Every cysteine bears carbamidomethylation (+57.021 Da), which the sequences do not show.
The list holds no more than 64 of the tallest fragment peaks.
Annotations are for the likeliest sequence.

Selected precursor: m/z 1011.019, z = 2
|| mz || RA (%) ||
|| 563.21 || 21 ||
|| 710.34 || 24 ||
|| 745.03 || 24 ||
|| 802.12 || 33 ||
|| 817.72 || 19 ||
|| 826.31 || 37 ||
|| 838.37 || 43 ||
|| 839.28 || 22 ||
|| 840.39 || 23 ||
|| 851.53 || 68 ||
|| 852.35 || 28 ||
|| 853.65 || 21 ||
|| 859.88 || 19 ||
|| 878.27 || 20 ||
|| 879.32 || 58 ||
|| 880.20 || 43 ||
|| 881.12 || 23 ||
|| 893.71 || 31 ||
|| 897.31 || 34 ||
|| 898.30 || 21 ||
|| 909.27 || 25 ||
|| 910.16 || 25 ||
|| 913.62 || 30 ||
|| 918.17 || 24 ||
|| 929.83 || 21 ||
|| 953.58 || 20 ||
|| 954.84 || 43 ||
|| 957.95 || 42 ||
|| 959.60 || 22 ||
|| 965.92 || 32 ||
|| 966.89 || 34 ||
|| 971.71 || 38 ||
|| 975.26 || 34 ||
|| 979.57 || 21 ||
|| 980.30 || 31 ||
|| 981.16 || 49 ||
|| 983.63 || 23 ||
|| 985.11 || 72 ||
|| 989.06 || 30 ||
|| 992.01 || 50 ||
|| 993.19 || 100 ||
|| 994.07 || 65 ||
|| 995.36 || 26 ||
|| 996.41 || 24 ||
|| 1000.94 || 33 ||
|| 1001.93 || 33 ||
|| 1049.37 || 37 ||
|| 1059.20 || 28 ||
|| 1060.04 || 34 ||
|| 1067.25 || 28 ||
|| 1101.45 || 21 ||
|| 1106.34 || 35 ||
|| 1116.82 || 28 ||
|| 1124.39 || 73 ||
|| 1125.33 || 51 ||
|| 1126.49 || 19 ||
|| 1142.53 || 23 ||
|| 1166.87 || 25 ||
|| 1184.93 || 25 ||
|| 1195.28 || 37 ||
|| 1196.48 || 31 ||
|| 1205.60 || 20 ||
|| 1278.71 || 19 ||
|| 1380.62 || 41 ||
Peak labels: 563.21 (y5) | 710.34 (y6 +F) | 838.37 (y8 +GA) | 909.27 (y9 +A) | 1067.25 (y11 +GT) | 1124.39 (y12 +G) | 1195.28 (y13 +A) | 1380.62 (y15 +NA) | 840.39 (y17(2+) +WI) | 826.31 (b7) | 897.31 (b8 +A) | 879.32 (b8-18) | 839.28 (y8+i) | 898.30 (b8+i) | 1125.33 (y12+i) | 1196.48 (y13+i)
Top hit: IIDWINAAGGTAGAFDVTTK (99%)
Matched intensity: 27% | Residues the ladder does not order: I1-D3, W4-I5, N6-A7, G10-T11, G13-A14, D16-K20

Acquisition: The peptides come from proteins digested with trypsin. For these spectra the fragmentation method was CID. Fragment tolerance: 0.5 m/z.